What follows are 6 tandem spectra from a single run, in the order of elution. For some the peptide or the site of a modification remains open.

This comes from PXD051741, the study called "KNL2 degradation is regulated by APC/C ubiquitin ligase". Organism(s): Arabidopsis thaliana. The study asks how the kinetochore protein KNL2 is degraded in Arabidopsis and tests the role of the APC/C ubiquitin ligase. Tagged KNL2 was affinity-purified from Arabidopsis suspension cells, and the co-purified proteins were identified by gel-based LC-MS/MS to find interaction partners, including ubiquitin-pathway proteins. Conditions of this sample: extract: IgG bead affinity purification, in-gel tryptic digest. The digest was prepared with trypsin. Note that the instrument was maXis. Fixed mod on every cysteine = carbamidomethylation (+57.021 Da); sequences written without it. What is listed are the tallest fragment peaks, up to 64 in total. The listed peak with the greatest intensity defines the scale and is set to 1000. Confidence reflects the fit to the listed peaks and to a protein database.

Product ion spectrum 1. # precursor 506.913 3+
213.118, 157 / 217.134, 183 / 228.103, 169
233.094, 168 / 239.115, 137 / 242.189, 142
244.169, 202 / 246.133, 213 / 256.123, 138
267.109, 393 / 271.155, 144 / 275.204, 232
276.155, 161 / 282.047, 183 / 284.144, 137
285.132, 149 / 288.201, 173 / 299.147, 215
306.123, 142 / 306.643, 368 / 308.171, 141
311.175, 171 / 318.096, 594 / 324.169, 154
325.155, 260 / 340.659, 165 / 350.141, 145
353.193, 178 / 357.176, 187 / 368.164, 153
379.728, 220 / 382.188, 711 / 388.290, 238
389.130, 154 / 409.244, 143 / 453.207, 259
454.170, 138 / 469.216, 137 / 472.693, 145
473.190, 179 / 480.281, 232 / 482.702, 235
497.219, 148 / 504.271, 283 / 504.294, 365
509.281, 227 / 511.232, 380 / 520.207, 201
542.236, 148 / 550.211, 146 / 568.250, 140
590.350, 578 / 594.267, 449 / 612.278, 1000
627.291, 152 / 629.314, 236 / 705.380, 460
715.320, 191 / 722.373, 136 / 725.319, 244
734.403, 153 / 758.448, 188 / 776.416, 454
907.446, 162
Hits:
  [+26.0157]-AFHETMADSDLKK: 0.90
Bonds covered: 8 of 12 | Protein match: 26S proteasome non-ATPase regulatory subunit 2 homolog A (RPN1A, Q9SIV2) | Residues whose order the peaks leave open: A1-H3, S9-D10
Ion assignments:
612.278 b5
382.188 b3
318.096 int DSD
590.350 y5
705.380 y6
776.416 y7
594.267 b5-H2O
511.232 b4
306.643 b5++
725.319 b6-H2O
388.290 y3
275.204 y2
217.134 a2
353.193 y6++
907.446 y8
389.130 int ADSD
256.123 b4++

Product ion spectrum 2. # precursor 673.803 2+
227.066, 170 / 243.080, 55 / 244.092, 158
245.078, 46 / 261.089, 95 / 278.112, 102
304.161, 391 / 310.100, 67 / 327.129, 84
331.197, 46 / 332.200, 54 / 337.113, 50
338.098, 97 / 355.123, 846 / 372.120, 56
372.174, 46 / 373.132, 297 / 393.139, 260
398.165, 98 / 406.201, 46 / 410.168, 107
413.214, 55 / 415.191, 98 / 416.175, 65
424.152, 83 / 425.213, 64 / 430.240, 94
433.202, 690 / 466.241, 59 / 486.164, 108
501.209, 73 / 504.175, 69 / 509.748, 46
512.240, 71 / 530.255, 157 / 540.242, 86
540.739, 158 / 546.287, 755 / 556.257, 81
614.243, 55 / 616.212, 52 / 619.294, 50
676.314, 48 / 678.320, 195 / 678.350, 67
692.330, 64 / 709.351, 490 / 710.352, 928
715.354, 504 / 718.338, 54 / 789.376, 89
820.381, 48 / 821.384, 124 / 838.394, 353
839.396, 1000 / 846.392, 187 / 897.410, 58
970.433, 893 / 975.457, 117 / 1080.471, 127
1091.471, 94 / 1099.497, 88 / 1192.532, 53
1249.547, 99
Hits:
  PGTGGMMPGMPGTR: 0.90
Bonds covered: 6 of 13 | Residues whose order the peaks leave open: G4-M6, P8-M10, P11-R14
Ion assignments:
715.354 y7
846.392 y8
1249.547 y13
415.191 y8-NH3++
430.240 y4
1091.471 y11
501.209 b6
413.214 y4-NH3
614.243 b7-H2O
1192.532 y12

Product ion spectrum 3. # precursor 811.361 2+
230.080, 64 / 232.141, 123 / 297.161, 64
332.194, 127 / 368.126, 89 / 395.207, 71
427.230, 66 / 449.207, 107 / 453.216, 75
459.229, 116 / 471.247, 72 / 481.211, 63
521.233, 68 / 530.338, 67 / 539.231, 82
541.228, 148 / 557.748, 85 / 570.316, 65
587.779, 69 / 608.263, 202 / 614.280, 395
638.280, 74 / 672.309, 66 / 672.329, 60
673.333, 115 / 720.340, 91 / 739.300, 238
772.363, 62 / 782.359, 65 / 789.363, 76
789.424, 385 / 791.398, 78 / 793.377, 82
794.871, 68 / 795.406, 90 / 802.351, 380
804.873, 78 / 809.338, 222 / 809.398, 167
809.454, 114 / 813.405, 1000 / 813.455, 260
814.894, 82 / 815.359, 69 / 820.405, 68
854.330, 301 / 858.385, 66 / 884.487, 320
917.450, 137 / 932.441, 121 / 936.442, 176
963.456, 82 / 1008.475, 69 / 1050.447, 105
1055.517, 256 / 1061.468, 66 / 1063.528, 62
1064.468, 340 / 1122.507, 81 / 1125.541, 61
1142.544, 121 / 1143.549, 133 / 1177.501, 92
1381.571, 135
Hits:
  QLSDNPLDMSSSN[+0.9840]GR: 0.80
  something unlisted: 0.20
Ion assignments:
802.351 p-H2O++
1064.468 y10
854.330 y8
739.300 y7
608.263 y6
541.228 b5-NH3
232.141 y2
638.280 b6-NH3
521.233 y5

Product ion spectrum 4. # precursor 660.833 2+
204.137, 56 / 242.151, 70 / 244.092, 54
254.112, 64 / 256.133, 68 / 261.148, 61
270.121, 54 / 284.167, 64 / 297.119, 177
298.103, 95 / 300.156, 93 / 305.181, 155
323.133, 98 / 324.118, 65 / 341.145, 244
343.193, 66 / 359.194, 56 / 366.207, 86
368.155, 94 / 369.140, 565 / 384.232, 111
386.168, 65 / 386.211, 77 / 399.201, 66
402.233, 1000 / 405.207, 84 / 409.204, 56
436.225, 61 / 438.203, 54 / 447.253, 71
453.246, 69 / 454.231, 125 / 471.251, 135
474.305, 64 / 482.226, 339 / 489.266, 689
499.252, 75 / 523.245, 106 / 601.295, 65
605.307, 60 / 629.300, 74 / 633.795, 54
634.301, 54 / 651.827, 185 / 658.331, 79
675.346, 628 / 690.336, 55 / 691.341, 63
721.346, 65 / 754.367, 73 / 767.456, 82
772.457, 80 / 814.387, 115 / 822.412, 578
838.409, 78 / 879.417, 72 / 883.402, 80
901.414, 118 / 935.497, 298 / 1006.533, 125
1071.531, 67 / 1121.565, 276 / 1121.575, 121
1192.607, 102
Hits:
  QAN[+0.9840]ALFWSPTGK: 0.99
Bonds covered: 10 of 11 | Residues whose order the peaks leave open: G11-K12
Ion assignments:
402.233 y4
489.266 y5
675.346 y6
822.412 y7
369.140 b4-NH3
482.226 b5-NH3
935.497 y8
1121.565 y10
651.827 p-H2O++
297.119 b3-H2O
305.181 y3
471.251 y5-H2O
1006.533 y9
901.414 b8-H2O
814.387 b7-H2O
1192.607 y11
298.103 b3-NH3
368.155 b4-H2O
300.156 int N[+0.9840]AL
499.252 b5
629.300 b6-NH3
386.168 b4
204.137 y2

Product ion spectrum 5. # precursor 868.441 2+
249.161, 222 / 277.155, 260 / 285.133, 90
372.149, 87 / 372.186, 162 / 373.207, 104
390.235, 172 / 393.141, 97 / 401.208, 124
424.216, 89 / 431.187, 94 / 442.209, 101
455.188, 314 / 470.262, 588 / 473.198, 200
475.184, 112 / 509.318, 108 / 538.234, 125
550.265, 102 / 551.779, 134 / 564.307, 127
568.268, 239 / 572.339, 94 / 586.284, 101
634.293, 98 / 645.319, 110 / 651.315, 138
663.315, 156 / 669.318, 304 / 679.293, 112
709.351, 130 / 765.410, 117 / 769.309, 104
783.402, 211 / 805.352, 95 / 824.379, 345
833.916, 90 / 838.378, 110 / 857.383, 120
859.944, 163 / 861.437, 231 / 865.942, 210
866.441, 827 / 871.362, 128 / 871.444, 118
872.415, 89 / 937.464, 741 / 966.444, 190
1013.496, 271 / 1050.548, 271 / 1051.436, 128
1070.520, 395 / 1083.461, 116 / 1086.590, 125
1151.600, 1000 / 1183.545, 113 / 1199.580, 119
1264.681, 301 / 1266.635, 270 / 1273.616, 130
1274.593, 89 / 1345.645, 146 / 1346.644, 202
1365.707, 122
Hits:
  LYIFQGPSDLMPPEK via the M+1 peak: 0.75
  something unlisted: 0.25
Ion assignments:
470.262 y4
1070.520 y10
1013.496 y9
277.155 b2
249.161 a2
1346.644 y12 isotope
390.235 b3
1345.645 y12
373.207 y3

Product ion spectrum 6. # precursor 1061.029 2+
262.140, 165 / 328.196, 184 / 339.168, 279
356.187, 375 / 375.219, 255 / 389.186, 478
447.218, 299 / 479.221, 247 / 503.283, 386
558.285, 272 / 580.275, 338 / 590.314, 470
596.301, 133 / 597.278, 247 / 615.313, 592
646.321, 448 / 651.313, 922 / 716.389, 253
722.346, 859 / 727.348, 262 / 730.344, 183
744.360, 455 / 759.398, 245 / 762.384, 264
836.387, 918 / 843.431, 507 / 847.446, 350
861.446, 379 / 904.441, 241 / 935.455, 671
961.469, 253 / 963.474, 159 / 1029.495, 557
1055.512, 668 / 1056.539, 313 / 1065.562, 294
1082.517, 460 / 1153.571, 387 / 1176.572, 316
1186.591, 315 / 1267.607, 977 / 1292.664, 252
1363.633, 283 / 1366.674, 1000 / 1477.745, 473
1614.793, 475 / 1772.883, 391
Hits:
  SLGM[+15.9949]IQLWDVDSGLSQLDK: 0.90
Bonds covered: 8 of 18 | Protein match: 26S proteasome non-ATPase regulatory subunit 2 homolog A (RPN1A, Q9SIV2) | Residues whose order the peaks leave open: S1-Q6, D9-D11, S12-L14, D18-K19
Ion assignments:
590.314 y5
646.321 b6
503.283 y4
847.446 y8
580.275 y11-NH3++
1176.572 y11
375.219 y3
759.398 b7
262.140 y2